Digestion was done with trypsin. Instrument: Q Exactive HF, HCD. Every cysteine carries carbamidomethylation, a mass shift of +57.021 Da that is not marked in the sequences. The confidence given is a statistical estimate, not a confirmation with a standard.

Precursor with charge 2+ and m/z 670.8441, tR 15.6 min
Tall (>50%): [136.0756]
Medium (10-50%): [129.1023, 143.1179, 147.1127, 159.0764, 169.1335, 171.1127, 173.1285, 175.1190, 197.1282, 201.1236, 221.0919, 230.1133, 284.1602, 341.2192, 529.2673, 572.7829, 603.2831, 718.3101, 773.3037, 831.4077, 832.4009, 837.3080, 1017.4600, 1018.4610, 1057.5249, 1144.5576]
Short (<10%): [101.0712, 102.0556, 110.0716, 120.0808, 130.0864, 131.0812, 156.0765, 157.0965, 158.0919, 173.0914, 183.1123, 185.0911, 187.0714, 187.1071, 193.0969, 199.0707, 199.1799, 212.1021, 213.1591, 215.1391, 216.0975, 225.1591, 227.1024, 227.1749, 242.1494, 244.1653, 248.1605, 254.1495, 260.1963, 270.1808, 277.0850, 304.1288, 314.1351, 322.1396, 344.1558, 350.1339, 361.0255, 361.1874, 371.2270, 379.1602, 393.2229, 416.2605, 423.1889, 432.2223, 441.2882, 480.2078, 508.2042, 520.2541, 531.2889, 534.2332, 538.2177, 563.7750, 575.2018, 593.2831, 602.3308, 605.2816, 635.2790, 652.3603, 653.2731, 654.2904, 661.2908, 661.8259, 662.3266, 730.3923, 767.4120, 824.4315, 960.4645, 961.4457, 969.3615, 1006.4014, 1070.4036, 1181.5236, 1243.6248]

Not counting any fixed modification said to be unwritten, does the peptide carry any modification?
Modifications to report: none.

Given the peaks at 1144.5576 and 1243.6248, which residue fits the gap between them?
The observed gap, 99.0672, agrees with the residue mass of valine (V), 99.0684.

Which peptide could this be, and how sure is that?
PVSPETQADLQR
Posterior probability: 99%

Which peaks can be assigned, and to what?
y1	175.12
y3	416.26
y4	531.29
y5	602.33
y8	960.46
y9	1057.52
y9++	529.27
y10	1144.56
y10++	572.78
y11	1243.62
b2	197.13
b3	284.16
y1-NH3	158.09
y10-H2O++	563.78
a2	169.13
parent-NH3++	662.33
internal SPE	314.14
Imm-Q	101.07
Imm-E	102.06